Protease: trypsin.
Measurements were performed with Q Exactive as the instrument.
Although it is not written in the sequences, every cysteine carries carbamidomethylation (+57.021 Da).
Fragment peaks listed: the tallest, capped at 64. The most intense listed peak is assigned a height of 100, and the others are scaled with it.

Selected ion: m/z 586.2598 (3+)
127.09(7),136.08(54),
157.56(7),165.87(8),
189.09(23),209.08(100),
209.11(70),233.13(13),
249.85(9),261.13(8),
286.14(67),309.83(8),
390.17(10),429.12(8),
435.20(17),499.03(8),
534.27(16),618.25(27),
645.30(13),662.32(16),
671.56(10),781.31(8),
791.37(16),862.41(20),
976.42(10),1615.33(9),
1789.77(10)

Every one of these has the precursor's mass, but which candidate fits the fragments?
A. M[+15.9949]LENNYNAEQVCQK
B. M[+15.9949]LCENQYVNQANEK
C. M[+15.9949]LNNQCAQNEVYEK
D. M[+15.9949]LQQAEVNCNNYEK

A (M[+15.9949]LENNYNAEQVCQK). Matching the b and y ions to the spectrum gives 9 for A, 1 for B, 1 for C and 1 for D.

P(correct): 0.99
Identified fragments: immonium Y at 136.08, a2 at 233.13, b2 at 261.13, b3 at 390.17, y3 at 435.20, y4 at 534.27, b5 at 618.25, y5-NH3 at 645.30, y5 at 662.32, b6 at 781.31, y6 at 791.37, y7 at 862.41